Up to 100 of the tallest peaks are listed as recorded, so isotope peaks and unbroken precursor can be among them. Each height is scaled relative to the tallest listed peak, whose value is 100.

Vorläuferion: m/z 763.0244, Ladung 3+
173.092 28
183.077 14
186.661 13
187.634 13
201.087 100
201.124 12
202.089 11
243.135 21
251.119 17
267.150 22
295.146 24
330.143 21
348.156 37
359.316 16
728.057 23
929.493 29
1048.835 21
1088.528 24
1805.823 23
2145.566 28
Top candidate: EAFFMGITAC[Carbamidomethyl]AGHGLNYSNVK
Confidence: about even, 60%
Other possibilities: none found
Fragment ions: 1088.53 = y(10), 201.09 = b(2), 348.16 = b(3), 183.08 = b(2)-18, 330.14 = b(3)-18, 173.09 = a(2), 267.15 = internal FF-28, 295.15 = internal FF, 202.09 = b(2) isotope

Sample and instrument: Sample conditions: organism: Helicobacter pylori. Cleavage enzyme: trypsin.